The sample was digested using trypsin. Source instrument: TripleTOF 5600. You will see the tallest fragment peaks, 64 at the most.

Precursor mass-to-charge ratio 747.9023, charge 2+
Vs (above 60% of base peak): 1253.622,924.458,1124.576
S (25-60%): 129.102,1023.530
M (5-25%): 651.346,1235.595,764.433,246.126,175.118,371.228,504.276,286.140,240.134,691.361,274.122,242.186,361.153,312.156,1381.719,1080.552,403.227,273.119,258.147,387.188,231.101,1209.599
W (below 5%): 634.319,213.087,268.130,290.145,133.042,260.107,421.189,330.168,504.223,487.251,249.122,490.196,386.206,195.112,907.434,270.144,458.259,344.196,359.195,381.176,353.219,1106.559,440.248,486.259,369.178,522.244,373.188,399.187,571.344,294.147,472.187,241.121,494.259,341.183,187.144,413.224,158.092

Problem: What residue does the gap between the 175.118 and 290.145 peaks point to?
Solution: The gap is 115.027, which matches aspartate (D), residue mass 115.027.

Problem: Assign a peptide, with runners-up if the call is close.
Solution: IKETVC[Carbamidomethyl]IFTLDR, probability 0.99

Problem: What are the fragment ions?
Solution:
175.118	y1
290.145	y2
403.227	y3
504.276	y4
651.346	y5
764.433	y6
924.458	y7
1023.530	y8
1124.576	y9
1253.622	y10
1381.719	y11
691.361	y11²⁺
242.186	b2
371.228	b3
571.344	b5
158.092	y1-NH3
273.119	y2-NH3
386.206	y3-NH3
487.251	y4-NH3
634.319	y5-NH3
907.434	y7-NH3
1106.559	y9-H2O
1235.595	y10-H2O
353.219	b3-H2O
240.134	KE-H2O internal
246.126	C[Carbamidomethyl]I-CO internal
249.122	FT internal
258.147	KE internal
260.107	VC[Carbamidomethyl] internal
274.122	C[Carbamidomethyl]I internal
312.156	ETV-H2O internal
330.168	ETV internal
341.183	KET-H2O internal
359.195	KET internal
361.153	TVC[Carbamidomethyl] internal
373.188	VC[Carbamidomethyl]I internal
421.189	C[Carbamidomethyl]IF internal
458.259	KETV internal
490.196	ETVC[Carbamidomethyl] internal
133.042	imm C(cam)